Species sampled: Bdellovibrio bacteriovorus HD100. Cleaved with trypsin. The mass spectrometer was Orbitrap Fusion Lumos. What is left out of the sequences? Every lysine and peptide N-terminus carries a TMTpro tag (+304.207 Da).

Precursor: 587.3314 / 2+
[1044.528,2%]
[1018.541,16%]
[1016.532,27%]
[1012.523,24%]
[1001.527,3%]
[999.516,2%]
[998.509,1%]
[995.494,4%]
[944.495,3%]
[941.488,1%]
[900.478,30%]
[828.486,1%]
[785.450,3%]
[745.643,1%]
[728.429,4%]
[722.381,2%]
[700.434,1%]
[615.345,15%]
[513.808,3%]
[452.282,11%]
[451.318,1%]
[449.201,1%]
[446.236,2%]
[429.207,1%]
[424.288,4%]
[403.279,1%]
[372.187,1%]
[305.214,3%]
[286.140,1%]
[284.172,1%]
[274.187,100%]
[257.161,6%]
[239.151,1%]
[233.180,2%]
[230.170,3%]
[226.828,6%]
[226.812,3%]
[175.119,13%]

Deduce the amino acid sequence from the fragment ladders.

Precursor m/z = 587.3314, charge = 2+, neutral mass = 1172.648 Da.

y ladder as read from the C-terminus, with water plus a proton (19.018) as the base:
y1 175.119: +156.101 = R
y2 274.187: +99.068 = V
y4 446.236: +172.049 = a mass that would fit D + G
y6 722.381: +276.145 = a mass that would fit L/I + Y
Last y -> MH+ (whole peptide): 451.27 = F with the terminal +304.21

b-ion series, N-terminus onward, starting at 1.007 (a proton):
b1 452.282: +451.275 = F with the terminal +304.21
b2 615.345: +163.063 = Y
b3 728.429: +113.084 = L/I
b4 785.450: +57.021 = G
b5 900.478: +115.028 = D
Last b ion to whole peptide (MH+, less water): 255.17 = a mass that would fit R + V

Matched peptide: FYIGDVR. Calculated mass: 1172.651 Da. The mass differences alone cannot distinguish L from I.

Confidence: 99%
Marked peaks:
274.187  y2
900.478  b5
615.345  b2
175.119  y1
452.282  b1
257.161  y2-NH3
728.429  b3
424.288  a1
305.214  intact tag
785.450  b4
722.381  y6
446.236  y4
700.434  a3
429.207  y4-NH3
449.201  internal YIGD
372.187  y3-NH3
286.140  internal IGD